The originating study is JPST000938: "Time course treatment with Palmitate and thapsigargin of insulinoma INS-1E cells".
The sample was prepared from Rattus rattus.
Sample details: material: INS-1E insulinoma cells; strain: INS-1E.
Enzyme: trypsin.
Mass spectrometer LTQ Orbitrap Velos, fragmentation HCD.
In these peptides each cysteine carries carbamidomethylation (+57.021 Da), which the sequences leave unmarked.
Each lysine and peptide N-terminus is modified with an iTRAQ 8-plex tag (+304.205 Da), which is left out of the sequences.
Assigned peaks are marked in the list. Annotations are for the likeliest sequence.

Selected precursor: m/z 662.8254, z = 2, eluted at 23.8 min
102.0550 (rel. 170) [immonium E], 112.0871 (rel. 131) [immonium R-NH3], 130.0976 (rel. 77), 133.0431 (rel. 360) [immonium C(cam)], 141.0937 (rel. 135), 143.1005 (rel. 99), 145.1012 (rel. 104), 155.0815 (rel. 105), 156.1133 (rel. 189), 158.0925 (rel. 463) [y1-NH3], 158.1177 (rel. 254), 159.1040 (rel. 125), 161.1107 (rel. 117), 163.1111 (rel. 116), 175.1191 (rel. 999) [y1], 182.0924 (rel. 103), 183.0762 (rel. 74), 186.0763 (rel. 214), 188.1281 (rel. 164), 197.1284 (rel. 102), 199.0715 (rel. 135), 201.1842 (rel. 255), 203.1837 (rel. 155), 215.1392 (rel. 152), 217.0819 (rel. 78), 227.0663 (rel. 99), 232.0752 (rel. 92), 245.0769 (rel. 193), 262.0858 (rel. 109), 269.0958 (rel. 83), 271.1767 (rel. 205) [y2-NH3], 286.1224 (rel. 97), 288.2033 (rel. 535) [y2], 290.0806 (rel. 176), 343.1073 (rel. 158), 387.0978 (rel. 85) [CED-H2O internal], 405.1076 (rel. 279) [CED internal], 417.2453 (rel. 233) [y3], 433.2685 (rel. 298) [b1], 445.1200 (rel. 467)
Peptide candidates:
#1 QACEDELR (prob. 0.99)
Modifications: only the fixed ones
Molecular formula: C46[13C]7H89N16[15N]O20S
Calculated mass: 1323.6396 Da
Cleavages seen: 4 of 7
Source protein: E3 ubiquitin-protein ligase BRE1B (Rnf40, Q8CJB9)
Position in protein: 67-74
Observed mass: 1323.636 Da